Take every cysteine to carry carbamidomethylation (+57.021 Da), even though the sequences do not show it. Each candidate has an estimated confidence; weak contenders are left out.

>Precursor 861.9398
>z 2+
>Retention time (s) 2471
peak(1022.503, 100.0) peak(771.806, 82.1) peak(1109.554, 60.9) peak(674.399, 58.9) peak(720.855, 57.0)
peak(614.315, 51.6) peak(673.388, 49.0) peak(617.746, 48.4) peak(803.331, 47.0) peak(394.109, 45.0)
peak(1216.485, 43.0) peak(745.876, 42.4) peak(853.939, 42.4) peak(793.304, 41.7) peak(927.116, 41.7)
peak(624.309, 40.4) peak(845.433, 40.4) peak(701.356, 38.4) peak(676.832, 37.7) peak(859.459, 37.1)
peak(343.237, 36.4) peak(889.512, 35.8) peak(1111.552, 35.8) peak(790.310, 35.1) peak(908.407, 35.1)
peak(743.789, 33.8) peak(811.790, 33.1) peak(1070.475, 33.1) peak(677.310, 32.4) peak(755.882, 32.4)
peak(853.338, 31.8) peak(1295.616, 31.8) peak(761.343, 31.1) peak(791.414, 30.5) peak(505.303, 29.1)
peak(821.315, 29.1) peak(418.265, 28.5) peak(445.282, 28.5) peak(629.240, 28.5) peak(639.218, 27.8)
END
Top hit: ITGVGWSYADPASTLGK
Estimated confidence: 99%
Chemical formula: C78H119N19O25
Calculated monoisotopic mass: 1721.8625 Da
Error: +1.5 ppm
Matched intensity: 28%
Bond coverage: 8 of 16
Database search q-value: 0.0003
Measured neutral mass: 1721.865 Da
Order not fixed by the main ion series: I1-V4, A9-D10, P11-A12, T14-K17
Fragment annotation: 418.265: y4, 505.303: y5, 673.388: y7, 676.832: y13++, 701.356: b7, 745.876: y15-H2O++, 859.459: y9, 1022.503: y10, 1109.554: y11, 1295.616: y12

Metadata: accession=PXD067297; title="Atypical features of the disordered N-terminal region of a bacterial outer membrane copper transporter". Taxonomy: Caulobacter vibrioides NA1000. Experimental condition: strain: NA1000; medium: PYE. Digestion of the proteins employed trypsin. Acquired on timsTOF Pro.